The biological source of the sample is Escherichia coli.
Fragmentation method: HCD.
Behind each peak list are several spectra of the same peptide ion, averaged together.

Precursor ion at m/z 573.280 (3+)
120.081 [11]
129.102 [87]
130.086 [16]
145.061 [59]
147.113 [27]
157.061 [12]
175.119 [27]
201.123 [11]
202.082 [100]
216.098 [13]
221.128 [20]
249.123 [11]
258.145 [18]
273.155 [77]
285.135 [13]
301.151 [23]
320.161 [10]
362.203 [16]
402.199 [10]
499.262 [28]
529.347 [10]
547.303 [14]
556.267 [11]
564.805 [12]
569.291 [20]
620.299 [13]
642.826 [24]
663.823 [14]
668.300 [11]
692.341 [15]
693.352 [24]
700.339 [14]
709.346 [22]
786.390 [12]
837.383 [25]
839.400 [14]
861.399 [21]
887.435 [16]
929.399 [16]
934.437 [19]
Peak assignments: 147.113 [y1] | 362.203 [y3] | 499.262 [y4] | 839.400 [y7] | 569.291 [y10(2+)] | 709.346 [y12(2+)] | 145.061 [b2] | 202.082 [b3] | 301.151 [b4] | 402.199 [b5] | 129.102 [y1-18] | 130.086 [y1-17] | 258.145 [y2-17] | 700.339 [y12-18(2+)] | 273.155 [a4] | 201.123 [internal VT] | 216.098 [internal SQ] | 120.081 [F immonium]
Suggested sequence: SGGVTF[Dioxidation]AARPQDHSQK
Posterior probability: 99%
Mods: dioxidation on F6
Formula: C71H112N24O26
Monoisotopic mass: 1716.8180 Da
Intensity explained: 62%
Bond coverage: 9 of 15
Source protein: Large ribosomal subunit protein uL4 (rplD, P60723)
Residues: 80-95